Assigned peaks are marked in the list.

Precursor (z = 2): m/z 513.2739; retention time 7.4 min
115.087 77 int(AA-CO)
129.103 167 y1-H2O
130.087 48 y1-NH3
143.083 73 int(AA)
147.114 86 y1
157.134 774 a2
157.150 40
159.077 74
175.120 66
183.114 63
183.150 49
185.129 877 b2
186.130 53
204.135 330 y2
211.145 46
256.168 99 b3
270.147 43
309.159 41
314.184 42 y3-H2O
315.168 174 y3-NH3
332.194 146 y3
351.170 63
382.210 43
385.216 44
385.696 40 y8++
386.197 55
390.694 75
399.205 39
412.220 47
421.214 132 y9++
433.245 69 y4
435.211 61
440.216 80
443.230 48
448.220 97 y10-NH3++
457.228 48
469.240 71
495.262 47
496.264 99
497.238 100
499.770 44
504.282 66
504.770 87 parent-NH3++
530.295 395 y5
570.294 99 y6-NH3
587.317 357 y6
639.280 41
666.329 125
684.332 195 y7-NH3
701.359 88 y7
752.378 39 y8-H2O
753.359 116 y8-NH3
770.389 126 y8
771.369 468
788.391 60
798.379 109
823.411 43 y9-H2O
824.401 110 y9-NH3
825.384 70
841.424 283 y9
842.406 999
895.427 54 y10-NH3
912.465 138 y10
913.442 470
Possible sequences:
1. LAAS[-18.0106]NGPTQGK	strong
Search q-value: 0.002; From protein: Quinone-modifying oxidoreductase subunit QmoA (SAMN02745219_03059, A0A1M6L541); Residues: 217-227; Order not shown by the fragments: none

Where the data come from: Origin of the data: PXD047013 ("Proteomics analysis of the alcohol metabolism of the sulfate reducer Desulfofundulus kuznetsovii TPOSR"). Source organism: Desulfofundulus sp. TPOSR. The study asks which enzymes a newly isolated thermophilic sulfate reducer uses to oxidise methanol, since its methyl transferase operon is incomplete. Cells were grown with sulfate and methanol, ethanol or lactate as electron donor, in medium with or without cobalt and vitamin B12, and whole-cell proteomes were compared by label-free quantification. The sample: strain: TPOSR (DSM 110707); genome: GCF_011393055.1; material: cells; treatment: lactate (20 mM) as electron donor; time: mid-exponential phase. The protease here was trypsin. These are HCD spectra acquired on Orbitrap Exploris 480.